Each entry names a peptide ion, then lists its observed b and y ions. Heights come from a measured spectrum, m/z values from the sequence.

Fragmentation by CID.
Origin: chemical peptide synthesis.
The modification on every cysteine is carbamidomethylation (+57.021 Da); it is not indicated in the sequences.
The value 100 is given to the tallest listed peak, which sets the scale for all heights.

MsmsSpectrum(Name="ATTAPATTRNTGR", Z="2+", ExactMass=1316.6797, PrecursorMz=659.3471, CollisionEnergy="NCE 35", x=[232.14,274.14,333.19,345.18,352.69,403.22,436.24,438.74,442.23,447.23,487.26,493.26,513.27,522.78,543.78,572.29,573.30,603.33,614.31,623.83,704.38,805.43,871.46,876.46,973.52,985.51,1044.55,1086.55,1143.58,1145.60], rel_int=[11.00,14.00,73.00,12.00,2.00,7.00,2.00,2.00,5.00,50.98,100.00,5.00,18.01,54.98,11.00,3.00,66.02,15.00,10.00,37.01,6.00,15.00,37.01,13.00,83.01,16.00,7.00,7.00,71.00,14.00], ion=["y2","b3","y3","b4","y6²⁺","y7²⁺","b9²⁺","y8²⁺","b5","y4","y9²⁺","b10²⁺","b6","y10²⁺","b11²⁺","b12²⁺","y11²⁺","y5","b7","y12²⁺","y6","y7","b9","y8","y9","b10","y10","b11","b12","y11"])

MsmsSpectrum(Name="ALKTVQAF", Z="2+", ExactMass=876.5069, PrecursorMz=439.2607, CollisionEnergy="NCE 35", x=[166.09,185.13,237.12,313.22,321.20,347.20,356.72,365.18,403.74,414.27,464.25,513.34,565.30,641.40,693.39,712.44], rel_int=[75.00,30.00,50.98,18.01,4.00,6.00,33.01,42.99,5.00,5.00,4.00,25.00,34.01,62.01,100.00,93.02], ion=["y1","b2","y2","b3","b6²⁺","y6²⁺","b7²⁺","y3","y7²⁺","b4","y4","b5","y5","b6","y6","b7"])

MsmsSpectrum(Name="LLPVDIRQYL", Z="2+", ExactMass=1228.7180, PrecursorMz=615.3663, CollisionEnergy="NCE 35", x=[227.18,502.28,549.82,558.82,579.32,807.51,1003.56], rel_int=[2.00,100.00,7.00,1.00,1.00,3.00,11.00], ion=["b2","y8²⁺","b9²⁺","y9²⁺","y4","b7","y8"])

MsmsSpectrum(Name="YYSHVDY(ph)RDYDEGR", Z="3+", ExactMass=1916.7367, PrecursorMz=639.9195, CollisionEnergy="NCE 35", x=[232.14,327.13,361.18,414.17,476.21,551.22,577.22,582.73,634.73,650.29,684.27,721.77,752.80,754.30,765.32,779.29,796.31,843.81,872.32,877.84,1008.35], rel_int=[4.00,4.00,14.00,2.00,2.00,3.00,100.00,4.00,2.00,4.00,12.00,4.00,11.00,1.00,36.01,15.00,48.00,7.00,1.00,5.00,1.00], ion=["y2","b2","y3","b3","y4","b4","y8²⁺","b8²⁺","y9²⁺","b5","y10²⁺","b10²⁺","y11²⁺","y6","b6","b11²⁺","y12²⁺","b12²⁺","b13²⁺","y13²⁺","b7"])

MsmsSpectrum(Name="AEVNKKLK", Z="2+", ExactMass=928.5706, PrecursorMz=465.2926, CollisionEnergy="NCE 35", x=[147.11,201.09,260.20,300.16,315.72,335.70,365.25,388.29,392.24,414.20,429.77,516.39,542.29,630.43,670.39,729.50,783.47], rel_int=[13.00,52.98,21.00,8.00,4.00,1.00,100.00,21.00,12.00,10.00,23.00,14.00,10.00,49.00,26.00,56.01,58.98], ion=["y1","b2","y2","b3","y5²⁺","b6²⁺","y6²⁺","y3","b7²⁺","b4","y7²⁺","y4","b5","y5","b6","y6","b7"])